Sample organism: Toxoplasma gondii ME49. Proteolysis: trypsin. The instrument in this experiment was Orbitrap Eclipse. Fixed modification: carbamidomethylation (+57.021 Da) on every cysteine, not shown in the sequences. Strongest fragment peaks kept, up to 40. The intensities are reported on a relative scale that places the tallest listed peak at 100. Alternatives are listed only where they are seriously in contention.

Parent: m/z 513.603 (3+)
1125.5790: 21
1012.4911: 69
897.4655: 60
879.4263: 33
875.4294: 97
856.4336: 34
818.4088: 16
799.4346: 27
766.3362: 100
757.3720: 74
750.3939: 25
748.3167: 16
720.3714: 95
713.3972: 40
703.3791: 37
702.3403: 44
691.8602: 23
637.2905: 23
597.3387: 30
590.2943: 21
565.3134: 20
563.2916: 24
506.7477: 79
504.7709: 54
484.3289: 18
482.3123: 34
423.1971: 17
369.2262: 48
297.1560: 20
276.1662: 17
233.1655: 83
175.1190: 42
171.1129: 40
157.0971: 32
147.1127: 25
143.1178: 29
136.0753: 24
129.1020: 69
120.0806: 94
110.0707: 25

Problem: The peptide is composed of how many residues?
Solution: Length: 15 residues.

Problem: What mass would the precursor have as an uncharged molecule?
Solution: The expression (m/z − 1.00728) × 3 evaluates to 1537.787 Da.

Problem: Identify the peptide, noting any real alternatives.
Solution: VGASVLHGDIGQETR (prob. 99%)

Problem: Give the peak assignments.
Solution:
175.1190,y1
276.1662,y2
590.2943,y5
703.3791,y6
818.4088,y7
875.4294,y8
1012.4911,y9
506.7477,y9²⁺
1125.5790,y10
563.2916,y10²⁺
691.8602,y13²⁺
720.3714,y14²⁺
157.0971,b2
297.1560,b4-H2O
129.1020,a2
143.1178,internal IG-CO
171.1129,internal IG
110.0707,immonium H